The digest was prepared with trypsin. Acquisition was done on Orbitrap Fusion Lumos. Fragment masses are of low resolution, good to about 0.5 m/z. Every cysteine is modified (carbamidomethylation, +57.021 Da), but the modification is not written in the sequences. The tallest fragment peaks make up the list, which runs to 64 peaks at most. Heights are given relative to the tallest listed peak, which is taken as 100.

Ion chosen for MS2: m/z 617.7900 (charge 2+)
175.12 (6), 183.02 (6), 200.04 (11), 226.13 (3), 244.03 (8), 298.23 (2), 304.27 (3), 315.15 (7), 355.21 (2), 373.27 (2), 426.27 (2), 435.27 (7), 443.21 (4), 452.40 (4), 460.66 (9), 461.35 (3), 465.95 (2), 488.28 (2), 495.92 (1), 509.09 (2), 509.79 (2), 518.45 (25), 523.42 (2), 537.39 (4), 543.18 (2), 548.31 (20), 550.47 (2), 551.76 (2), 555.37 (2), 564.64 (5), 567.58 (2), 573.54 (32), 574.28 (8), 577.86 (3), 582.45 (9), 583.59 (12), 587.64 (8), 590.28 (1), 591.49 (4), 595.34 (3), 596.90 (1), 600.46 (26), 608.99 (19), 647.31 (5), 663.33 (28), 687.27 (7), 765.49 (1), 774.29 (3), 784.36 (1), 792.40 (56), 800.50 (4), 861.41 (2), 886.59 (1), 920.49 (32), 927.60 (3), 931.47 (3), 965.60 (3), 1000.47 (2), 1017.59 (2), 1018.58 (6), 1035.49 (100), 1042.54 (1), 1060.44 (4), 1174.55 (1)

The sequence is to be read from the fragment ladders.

The precursor at m/z 617.7900 with charge 2+ has a neutral mass of 1233.565 Da.

y ions read from the C-terminal end; the starting point is water plus a proton (19.018):
y1 175.12: +156.10 = R
y2 304.27: +129.15 = E
y3 435.27: +131.00 = M
y4 548.31: +113.04 = L/I
y5 663.33: +115.02 = D
y6 792.40: +129.07 = E
y7 920.49: +128.09 = K/Q
y8 1035.49: +115.00 = D
How far from the last y ion to MH+? 199.08 = a gap that could be A + K/Q

From the N-terminus, the b series, with one proton (1.007) as its origin:
b2 200.04: +199.03 = a gap that could be A + K/Q
b3 315.15: +115.11 = D
b4 443.21: +128.06 = K/Q
b6 687.27: +244.06 = a gap that could be D + E, or F + P, or L/I + M, or M(+15.99) + P
b7 800.50: +113.23 = L/I
b8 931.47: +130.97 = M
b9 1060.44: +128.97 = E
What remains between the final b ion and the whole peptide (MH+, less water)? 156.12 = R

These steps get as far as <gap 199.03>D(K/Q)EDLMER, leaving the gaps open. Mass does not tell L from I, so L stands for either.

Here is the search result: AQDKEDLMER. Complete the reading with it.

The gap of 199.03 is AQ, calculated 199.096.
Peptide mass: 1233.566 Da (calculated).

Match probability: 99%
Annotation:
175.12: y1
304.27: y2
435.27: y3
548.31: y4
663.33: y5
792.40: y6
920.49: y7
460.66: y7 2+
1035.49: y8
518.45: y8 2+
582.45: y9 2+
200.04: b2
315.15: b3
443.21: b4
687.27: b6
800.50: b7
931.47: b8
1060.44: b9
774.29: y6-H2O
1017.59: y8-H2O
573.54: y9-H2O 2+
183.02: b2-NH3
298.23: b3-NH3
555.37: b5-NH3
608.99: prec-H2O 2+